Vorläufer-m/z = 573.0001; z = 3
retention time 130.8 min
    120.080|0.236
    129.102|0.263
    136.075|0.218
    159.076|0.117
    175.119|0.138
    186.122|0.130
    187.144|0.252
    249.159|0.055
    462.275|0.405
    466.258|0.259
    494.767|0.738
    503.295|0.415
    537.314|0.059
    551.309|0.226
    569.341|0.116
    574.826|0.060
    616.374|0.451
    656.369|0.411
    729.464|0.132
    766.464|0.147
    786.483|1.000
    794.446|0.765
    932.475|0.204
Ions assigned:
175.12: y1
503.30: y5
616.37: y6
729.46: y7
786.48: y8
462.28: y9++
574.83: y12++
569.34: b5
794.45: b8
466.26: b9++
494.77: b10++
551.31: b11++
159.08: AS internal
Interpretation: LRDALPGAHGLLGASLR (confidence 0.90)
Modifications: none
Formula: C75H129N25O21
Theoretical neutral mass: 1715.9795 Da
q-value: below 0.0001
Organism: Pseudomonas putida
Residues the ladder does not order: L1-L5, P6-A8, G13-L16

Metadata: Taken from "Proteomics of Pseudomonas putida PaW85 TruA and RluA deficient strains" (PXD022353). Source species: Pseudomonas putida KT2440. Sample details: strain: PaW85 (KT2440 isogenic); material: whole cells; genotype: wild type; medium: M9 glucose + casamino acids; time: mid-log phase. Digestion: trypsin. Run on LTQ Orbitrap XL.